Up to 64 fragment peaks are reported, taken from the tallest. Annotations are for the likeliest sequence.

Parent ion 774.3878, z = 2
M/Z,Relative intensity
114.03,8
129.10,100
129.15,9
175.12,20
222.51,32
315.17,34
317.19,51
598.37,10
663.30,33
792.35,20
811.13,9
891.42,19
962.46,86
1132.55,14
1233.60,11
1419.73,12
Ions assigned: y1 at 175.12 | b3 at 315.17 | y3 at 317.19 | y7 at 663.30 | y8 at 792.35 | y9 at 891.42 | y10 at 962.46 | y12 at 1132.55 | y13 at 1233.60
Peptide call: KADTGIAVEGSSDAAR (0.99)
Modified residues: none; Theoretical neutral mass: 1546.7587 Da; Share of listed intensity explained: 62%; Backbone bonds with an ion: 8 of 15; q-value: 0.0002; From protein: Plasma membrane ATPase (SMACR_02399, A0A8S8ZI81); Position in protein: 646-661; Protein's organism: Sordaria macrospora

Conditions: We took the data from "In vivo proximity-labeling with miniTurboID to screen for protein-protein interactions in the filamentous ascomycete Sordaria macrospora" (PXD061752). The sample is from Sordaria macrospora. Digestion enzyme: trypsin. The mass spectrometer was Q Exactive HF. Fragment peaks have been charge-reduced to 1+ wherever their charge could be determined.